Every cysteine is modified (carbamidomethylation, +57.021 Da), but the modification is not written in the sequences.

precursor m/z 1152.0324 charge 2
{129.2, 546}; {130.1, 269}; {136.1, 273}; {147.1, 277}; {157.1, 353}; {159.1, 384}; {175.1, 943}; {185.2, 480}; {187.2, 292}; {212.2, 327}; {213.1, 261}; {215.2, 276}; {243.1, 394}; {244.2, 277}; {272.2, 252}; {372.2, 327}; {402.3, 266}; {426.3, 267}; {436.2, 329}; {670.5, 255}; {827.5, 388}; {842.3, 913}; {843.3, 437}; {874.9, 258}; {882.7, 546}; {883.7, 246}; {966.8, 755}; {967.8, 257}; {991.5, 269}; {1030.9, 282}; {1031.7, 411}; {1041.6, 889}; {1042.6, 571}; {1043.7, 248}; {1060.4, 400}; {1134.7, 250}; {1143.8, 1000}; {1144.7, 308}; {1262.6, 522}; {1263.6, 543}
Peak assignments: y1+ +R = 175.1 | y3+ +FN = 436.2 | y6+ +NYE = 842.3 | y10+ = 1262.6 | y16++ = 966.8 | y17++ +E = 1030.9 | b2+ +LE = 243.1 | b3+ +E = 372.2 | b7+ = 827.5 | b9+ +VD = 1041.6 | y1-H2O+ = 157.1 | y2-NH3+ = 272.2 | a2+ = 215.2 | a6+ = 670.5 | immonium Y = 136.1 | y6+ M+1 = 843.3 | b9+ M+1 = 1042.6
Leading candidate: LEEVRAEVDSAFDNYEFNR
Chance of being right: 0.90
PTMs: none
Mass error: +0.0 ppm
Matched intensity: 49%
Cleavages seen: 7 of 18
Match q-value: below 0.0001
Protein: Valine--tRNA ligase (valS, I7G5N8)
Species: Mycolicibacterium smegmatis
Neutral mass: 2302.050 Da

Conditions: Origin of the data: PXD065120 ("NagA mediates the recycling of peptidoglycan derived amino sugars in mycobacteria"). The sample was sourced from Mycolicibacterium smegmatis. Conditions of this sample: material: whole cells; medium: Middlebrook 7H9; time: mid-exponential phase (OD600 0.8); genotype: wild type. Digestion of the proteins employed trypsin. The peptides were measured on Orbitrap Fusion. Fragment tolerance: 0.5 m/z.